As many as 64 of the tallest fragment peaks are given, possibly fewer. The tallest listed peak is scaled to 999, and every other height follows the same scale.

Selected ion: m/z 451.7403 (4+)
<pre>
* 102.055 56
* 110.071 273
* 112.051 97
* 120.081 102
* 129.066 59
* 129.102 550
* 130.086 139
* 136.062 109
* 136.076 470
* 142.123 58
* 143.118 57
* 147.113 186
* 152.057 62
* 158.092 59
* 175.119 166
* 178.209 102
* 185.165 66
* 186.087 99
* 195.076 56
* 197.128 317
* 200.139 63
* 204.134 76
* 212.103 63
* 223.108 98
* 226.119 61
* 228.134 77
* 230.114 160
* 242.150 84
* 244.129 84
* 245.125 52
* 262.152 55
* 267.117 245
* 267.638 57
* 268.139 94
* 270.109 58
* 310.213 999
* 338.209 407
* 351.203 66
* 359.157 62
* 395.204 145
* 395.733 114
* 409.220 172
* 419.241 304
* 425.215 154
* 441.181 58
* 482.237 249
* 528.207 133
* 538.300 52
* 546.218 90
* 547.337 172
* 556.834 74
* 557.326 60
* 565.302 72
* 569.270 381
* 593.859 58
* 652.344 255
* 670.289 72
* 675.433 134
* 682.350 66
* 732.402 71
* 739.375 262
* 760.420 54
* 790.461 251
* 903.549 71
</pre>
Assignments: 175.119: y1+ +R | 419.241: y3+ +PF | 547.337: y4+ +K | 675.433: y5+ +K | 790.461: y6+ +N(+0.98) | 395.733: y6++ | 903.549: y7+ +I | 230.114: b2+ +QT | 546.218: b5+ +NSD | 158.092: y1-NH3+ | 557.326: y9-NH3++ | 212.103: b2-H2O+ | 528.207: b5-H2O+ | 120.081: Imm-F
Candidate: QTNSDAGQVIN(+0.98)KKPFR
Certainty: high
Modified residues: deamidation on N11; Calculated monoisotopic mass: 1802.9275 Da; Error: +2.5 ppm; Share of listed intensity explained: 20%; Cleavages seen: 8 of 15; Residues the ladder does not order: Q1-T2, N3-D5, A6-V9, P14-F15

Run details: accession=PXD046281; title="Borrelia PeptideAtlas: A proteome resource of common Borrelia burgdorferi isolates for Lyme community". The sample comes from Borreliella burgdorferi. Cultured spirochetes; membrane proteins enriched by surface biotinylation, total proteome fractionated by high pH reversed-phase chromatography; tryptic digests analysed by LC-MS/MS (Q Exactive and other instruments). Experimental condition: run type: fraction series; strain: B31-5A4; extract: total proteome, high pH reversed-phase fractionation; fraction: fraction 2.